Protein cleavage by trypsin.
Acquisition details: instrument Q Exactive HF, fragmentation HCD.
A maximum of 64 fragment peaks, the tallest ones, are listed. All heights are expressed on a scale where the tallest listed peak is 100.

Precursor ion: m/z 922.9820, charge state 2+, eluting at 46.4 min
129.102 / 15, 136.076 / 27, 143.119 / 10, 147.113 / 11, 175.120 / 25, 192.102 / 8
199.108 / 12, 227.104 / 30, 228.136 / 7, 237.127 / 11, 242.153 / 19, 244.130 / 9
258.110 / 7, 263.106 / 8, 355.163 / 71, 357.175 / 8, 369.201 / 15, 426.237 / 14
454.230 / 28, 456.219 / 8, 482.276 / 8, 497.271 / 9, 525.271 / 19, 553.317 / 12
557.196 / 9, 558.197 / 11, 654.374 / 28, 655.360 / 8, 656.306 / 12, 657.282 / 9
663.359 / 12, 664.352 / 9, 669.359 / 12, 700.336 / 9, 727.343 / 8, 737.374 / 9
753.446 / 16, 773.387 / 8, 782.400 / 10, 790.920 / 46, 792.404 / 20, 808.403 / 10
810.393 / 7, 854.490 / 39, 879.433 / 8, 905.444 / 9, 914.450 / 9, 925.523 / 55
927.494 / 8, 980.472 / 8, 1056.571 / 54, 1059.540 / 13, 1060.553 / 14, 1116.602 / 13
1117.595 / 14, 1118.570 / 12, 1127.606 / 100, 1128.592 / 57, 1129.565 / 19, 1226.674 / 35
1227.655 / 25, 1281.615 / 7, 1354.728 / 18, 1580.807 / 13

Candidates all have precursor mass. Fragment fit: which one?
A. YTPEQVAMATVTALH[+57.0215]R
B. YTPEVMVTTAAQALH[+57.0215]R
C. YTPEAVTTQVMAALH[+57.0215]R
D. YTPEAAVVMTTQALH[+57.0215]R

Choice A (YTPEQVAMATVTALH[+57.0215]R).

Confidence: probable, 90%
Identified fragments: 136.076: immonium Y, 175.120: y1, 199.108: internal TP, 227.104: internal PE, 228.136: internal QV, 237.127: a2, 258.110: internal EQ, 355.163: internal PEQ, 369.201: y2, 454.230: internal PEQV, 525.271: internal PEQVA, 553.317: y4, 654.374: y5, 669.359: y12-NH3++, 700.336: b6-H2O, 753.446: y6, 782.400: y14-NH3++, 790.920: y14++, 854.490: y7, 914.450: precursor-NH3++, 925.523: y8, 1056.571: y9, 1127.606: y10, 1226.674: y11, 1354.728: y12, 1580.807: y14